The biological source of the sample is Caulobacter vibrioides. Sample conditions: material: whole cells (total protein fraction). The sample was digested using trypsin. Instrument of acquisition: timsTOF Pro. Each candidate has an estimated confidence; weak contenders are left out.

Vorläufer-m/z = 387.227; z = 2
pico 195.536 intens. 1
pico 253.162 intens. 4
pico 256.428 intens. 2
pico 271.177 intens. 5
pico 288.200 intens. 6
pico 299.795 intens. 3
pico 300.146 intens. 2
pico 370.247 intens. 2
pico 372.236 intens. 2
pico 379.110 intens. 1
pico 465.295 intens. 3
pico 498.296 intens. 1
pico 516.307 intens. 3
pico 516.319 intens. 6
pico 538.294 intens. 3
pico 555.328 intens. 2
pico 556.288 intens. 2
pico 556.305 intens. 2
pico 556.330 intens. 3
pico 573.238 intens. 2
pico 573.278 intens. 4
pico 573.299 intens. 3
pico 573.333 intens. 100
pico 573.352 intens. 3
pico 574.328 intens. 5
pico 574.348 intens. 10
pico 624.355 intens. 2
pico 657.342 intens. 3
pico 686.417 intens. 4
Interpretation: SLGDLLR (confidence 45%); else SLGEVLR (confidence 35%)
Observed mass: 772.439 Da
Peak labels, taking the likeliest candidate: {"y2-NH3": 271.177, "y2": 288.200, "y4-H2O": 498.296, "y4": 516.319, "y5-H2O": 555.328, "y5-NH3": 556.305, "y5": 573.333, "y6": 686.417}